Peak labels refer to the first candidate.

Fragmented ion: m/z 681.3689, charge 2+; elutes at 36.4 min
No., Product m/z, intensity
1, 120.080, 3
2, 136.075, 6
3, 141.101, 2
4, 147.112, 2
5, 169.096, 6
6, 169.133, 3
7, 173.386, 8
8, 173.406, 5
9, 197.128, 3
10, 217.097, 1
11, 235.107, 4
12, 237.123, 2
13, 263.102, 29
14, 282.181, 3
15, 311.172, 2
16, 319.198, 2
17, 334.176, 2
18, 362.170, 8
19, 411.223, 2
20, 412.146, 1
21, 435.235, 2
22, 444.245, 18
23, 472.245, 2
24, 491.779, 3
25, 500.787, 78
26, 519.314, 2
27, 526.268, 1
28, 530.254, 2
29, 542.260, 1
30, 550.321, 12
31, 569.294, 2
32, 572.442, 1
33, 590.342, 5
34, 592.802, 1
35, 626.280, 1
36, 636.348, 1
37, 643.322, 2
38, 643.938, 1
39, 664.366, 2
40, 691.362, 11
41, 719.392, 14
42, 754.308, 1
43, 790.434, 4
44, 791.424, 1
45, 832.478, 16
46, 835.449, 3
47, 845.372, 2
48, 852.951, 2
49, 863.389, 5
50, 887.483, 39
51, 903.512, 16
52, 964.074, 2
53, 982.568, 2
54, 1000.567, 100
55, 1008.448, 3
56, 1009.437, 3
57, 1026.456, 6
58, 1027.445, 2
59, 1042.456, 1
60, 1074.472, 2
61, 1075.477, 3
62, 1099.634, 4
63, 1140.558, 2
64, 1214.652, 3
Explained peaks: 120.08 F immonium, 141.10 internal PA-CO, 147.11 y1, 169.10 internal PA, 169.13 internal VP-CO, 197.13 internal VP, 235.11 a2, 263.10 b2, 282.18 internal PAI, 319.20 y3, 334.18 a3, 362.17 b3, 411.22 internal PAIE, 491.78 y10-H2O++, 500.79 y10++, 519.31 y5, 550.32 y11++, 569.29 internal PAIEAS, 719.39 y7, 832.48 y8, 903.51 y9, 1000.57 y10, 1099.63 y11, 1214.65 y12
Hits:
1. FDVPAIEASLATK [secure]
Modifications: none
Chemical formula: C62H100N14O20
Matched intensity: 66%
Protein match: Putative xanthine dehydrogenase subunit A (pucA, A0A0D8FWN5)
Species: Ferrimicrobium acidiphilum
Measured neutral mass: 1360.723 Da

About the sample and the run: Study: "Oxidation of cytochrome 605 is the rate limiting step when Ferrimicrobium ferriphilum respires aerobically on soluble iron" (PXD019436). The sample derives from Ferrimicrobium acidiphilum DSM 19497. Experimental condition: run type: fraction series; strain: DSM 19497; material: cells; fraction: basic reverse phase fraction 10. The protease used was trypsin. Instrument used: Orbitrap Fusion. Fragmentation used: HCD.